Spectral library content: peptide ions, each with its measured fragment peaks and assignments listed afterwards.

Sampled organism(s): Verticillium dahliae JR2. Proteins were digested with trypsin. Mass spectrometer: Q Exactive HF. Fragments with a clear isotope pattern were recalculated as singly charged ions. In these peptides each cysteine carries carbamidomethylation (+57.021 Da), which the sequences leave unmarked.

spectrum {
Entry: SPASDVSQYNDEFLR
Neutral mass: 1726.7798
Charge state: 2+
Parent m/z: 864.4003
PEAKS
1) 129.102 Th / 18
2) 130.087 Th / 7
3) 136.076 Th / 9 imm(Y)
4) 141.102 Th / 25 internal PA-CO
5) 147.113 Th / 10
6) 155.082 Th / 6
7) 157.097 Th / 39 a2
8) 159.077 Th / 10 internal AS
9) 169.097 Th / 33 internal PA
10) 175.119 Th / 22 y1
11) 181.097 Th / 8
12) 185.092 Th / 48 b2
13) 187.108 Th / 6 internal VS
14) 199.107 Th / 10
15) 216.098 Th / 6 internal SQ
16) 226.118 Th / 16
17) 235.119 Th / 10
18) 238.118 Th / 34 b3-H2O
19) 244.094 Th / 7
20) 256.129 Th / 57 b3
21) 262.086 Th / 24
22) 284.160 Th / 19
23) 288.203 Th / 8 y2
24) 309.156 Th / 8
25) 315.202 Th / 33
26) 325.152 Th / 14 b4-H2O
27) 327.164 Th / 19
28) 343.160 Th / 9 b4
29) 371.156 Th / 29 internal PASD
30) 375.170 Th / 17
31) 380.193 Th / 9
32) 398.202 Th / 9
33) 428.285 Th / 9
34) 435.272 Th / 12 y3
35) 440.175 Th / 16 b5-H2O
36) 443.260 Th / 10
37) 458.187 Th / 31 b5
38) 470.220 Th / 14 internal PASDV
39) 489.230 Th / 21
40) 495.219 Th / 8
41) 513.229 Th / 17
42) 529.261 Th / 15 a6
43) 539.244 Th / 13 b6-H2O
44) 542.328 Th / 9
45) 557.255 Th / 16 b6
46) 564.315 Th / 28 y4
47) 679.339 Th / 9 y5
48) 793.382 Th / 23 y6
49) 822.403 Th / 7
50) 853.416 Th / 21
51) 956.448 Th / 40 y7
52) 1023.522 Th / 13
53) 1054.551 Th / 28
54) 1067.474 Th / 9 y8-NH3
55) 1084.502 Th / 27 y8
56) 1171.536 Th / 100 y9
57) 1240.569 Th / 26
58) 1270.603 Th / 28 y10
59) 1353.659 Th / 8
60) 1385.637 Th / 21 y11
61) 1472.677 Th / 15 y12
62) 1473.662 Th / 13
63) 1543.682 Th / 9 y13
64) 1550.743 Th / 17
}
Chance of being right: 0.99

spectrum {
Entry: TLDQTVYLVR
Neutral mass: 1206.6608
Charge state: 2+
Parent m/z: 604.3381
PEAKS
1) 86.097 Th / 15 imm(L/I)
2) 90.840 Th / 3
3) 93.618 Th / 3
4) 101.072 Th / 5 imm(Q)
5) 109.625 Th / 3
6) 115.223 Th / 3
7) 117.437 Th / 3
8) 136.076 Th / 4 imm(Y)
9) 175.120 Th / 17 y1
10) 187.145 Th / 100 a2
11) 205.250 Th / 3
12) 210.027 Th / 4
13) 215.139 Th / 19 b2
14) 223.328 Th / 14
15) 255.659 Th / 4
16) 330.163 Th / 4 b3
17) 550.334 Th / 7 y4
18) 559.780 Th / 4
19) 649.405 Th / 15 y5
20) 750.453 Th / 13 y6
21) 861.468 Th / 5 y7-NH3
22) 993.532 Th / 24 y8
}
Chance of being right: 0.99

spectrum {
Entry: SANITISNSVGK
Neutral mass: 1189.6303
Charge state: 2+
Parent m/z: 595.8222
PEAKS
1) 84.082 Th / 4 imm(K-NH3)
2) 86.097 Th / 14 imm(L/I)
3) 87.056 Th / 88 imm(N)
4) 87.062 Th / 4
5) 88.040 Th / 3
6) 129.103 Th / 10 y1-H2O
7) 131.082 Th / 53 a2
8) 141.103 Th / 2
9) 147.113 Th / 8 y1
10) 159.076 Th / 50 b2
11) 159.852 Th / 2
12) 183.112 Th / 9
13) 186.087 Th / 8 internal AN
14) 186.123 Th / 3 y2-H2O
15) 187.144 Th / 4 internal IT-CO
16) 200.139 Th / 62 internal NI-CO
17) 202.083 Th / 3 internal SN
18) 204.134 Th / 33 y2
19) 215.139 Th / 12 internal IT
20) 223.736 Th / 3
21) 228.135 Th / 14 internal NI
22) 245.124 Th / 9 a3
23) 271.107 Th / 8
24) 273.119 Th / 84 b3
25) 273.153 Th / 3
26) 289.115 Th / 4 internal SNS
27) 303.202 Th / 11 y3
28) 311.173 Th / 5
29) 312.157 Th / 3
30) 341.181 Th / 9
31) 344.377 Th / 3
32) 358.209 Th / 16 a4
33) 370.173 Th / 5
34) 386.202 Th / 11 b4
35) 390.235 Th / 12 y4
36) 452.214 Th / 4
37) 469.240 Th / 3 b5-H2O
38) 470.224 Th / 6 b5-NH3
39) 487.251 Th / 4 b5
40) 503.244 Th / 3
41) 504.277 Th / 8 y5
42) 574.284 Th / 2 y6-NH3
43) 591.308 Th / 50 y6
44) 704.392 Th / 31 y7
45) 805.443 Th / 100 y8
46) 918.520 Th / 13 y9
47) 1073.260 Th / 2
}
Chance of being right: 0.99

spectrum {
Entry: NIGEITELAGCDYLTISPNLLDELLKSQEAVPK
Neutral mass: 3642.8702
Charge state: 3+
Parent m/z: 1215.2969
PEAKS
1) 285.156 Th / 23 b3
2) 300.155 Th / 31 internal IGE
3) 326.171 Th / 12 internal EIT-H2O
4) 333.084 Th / 11 internal GCD
5) 343.234 Th / 17 y3
6) 344.184 Th / 15 internal EIT
7) 383.193 Th / 12
8) 386.204 Th / 14 a4
9) 397.169 Th / 17 b4-NH3
10) 414.199 Th / 100 b4
11) 414.269 Th / 16 y4
12) 499.288 Th / 15 a5
13) 510.255 Th / 13 b5-NH3
14) 512.241 Th / 14
15) 515.247 Th / 13
16) 527.284 Th / 26 b5
17) 553.298 Th / 14 internal PNLLD
18) 609.240 Th / 16
19) 611.306 Th / 14 b6-NH3
20) 625.326 Th / 16
21) 628.334 Th / 13 b6
22) 643.339 Th / 31
23) 680.271 Th / 13
24) 692.265 Th / 15
25) 722.333 Th / 25
26) 739.359 Th / 15 b7-H2O
27) 740.351 Th / 24 b7-NH3
28) 756.423 Th / 15
29) 757.372 Th / 22 b7
30) 758.403 Th / 45 y7
31) 763.305 Th / 21
32) 805.354 Th / 15
33) 853.434 Th / 26 b8-NH3
34) 870.457 Th / 24 b8
35) 876.390 Th / 28
36) 886.500 Th / 30 y8
37) 924.466 Th / 23 b9-NH3
38) 941.024 Th / 26 y17 2+
39) 995.549 Th / 13
40) 999.583 Th / 21 y9
41) 1219.564 Th / 13
42) 1241.704 Th / 31 y11
43) 1356.729 Th / 28 y12
44) 1387.725 Th / 14 y25 2+
45) 1451.768 Th / 11
46) 1469.818 Th / 19 y13
47) 1550.843 Th / 34
48) 1559.784 Th / 11
49) 1637.873 Th / 53
50) 1750.928 Th / 12
51) 1794.006 Th / 82 y16
52) 1881.008 Th / 40
53) 1881.040 Th / 71 y17
54) 1882.018 Th / 53
55) 1882.965 Th / 12
56) 1994.129 Th / 15 y18
57) 2095.163 Th / 65 y19
58) 2208.238 Th / 14 y20
59) 2371.306 Th / 17 y21
60) 2485.321 Th / 11
61) 2702.388 Th / 48
62) 2774.411 Th / 26 y25
63) 2887.492 Th / 24 y26
64) 3416.731 Th / 12 y31
}
Chance of being right: 0.99